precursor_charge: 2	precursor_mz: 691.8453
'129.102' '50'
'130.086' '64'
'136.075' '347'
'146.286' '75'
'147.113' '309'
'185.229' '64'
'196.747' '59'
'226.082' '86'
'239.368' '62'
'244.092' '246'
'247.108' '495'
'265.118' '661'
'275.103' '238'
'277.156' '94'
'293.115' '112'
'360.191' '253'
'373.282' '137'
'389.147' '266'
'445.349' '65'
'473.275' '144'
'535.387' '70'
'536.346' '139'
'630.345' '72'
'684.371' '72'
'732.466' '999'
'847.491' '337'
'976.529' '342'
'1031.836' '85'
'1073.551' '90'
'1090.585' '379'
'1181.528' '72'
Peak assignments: 147.113 (y1) | 373.282 (y3) | 536.346 (y4) | 732.466 (y6) | 847.491 (y7) | 976.529 (y8) | 1090.585 (y9) | 293.115 (b2) | 129.102 (y1-H2O) | 130.086 (y1-NH3) | 1073.551 (y9-NH3) | 275.103 (b2-H2O) | 389.147 (b3-H2O) | 265.118 (a2) | 226.082 (internal NE-H2O) | 244.092 (internal NE) | 277.156 (internal YL) | 360.191 (internal PVY) | 473.275 (internal PVYL) | 136.075 (Imm-Y)
Best hit: EYNEDPVYLLK (prob. 99%)
Modified residues: none; Calculated mass: 1381.6765 Da; Intensity explained: 82%; Backbone bonds with an ion: 7 of 10; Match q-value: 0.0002; Observed mass: 1381.676 Da

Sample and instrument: The study's record names Spodoptera frugiperda and Trichoplusia ni. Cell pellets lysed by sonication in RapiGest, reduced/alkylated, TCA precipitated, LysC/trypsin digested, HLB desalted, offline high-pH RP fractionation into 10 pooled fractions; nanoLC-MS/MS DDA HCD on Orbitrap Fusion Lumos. Recorded for this sample: strain: High Five; material: cells; extract: tryptic peptides, high pH reversed-phase prefractionated; method: MaxQuant Andromeda peak list, HCD FTMS. Cleavage enzyme: trypsin. The peak lists were processed by MaxQuant, which moves fragments of known charge to their 1+ m/z.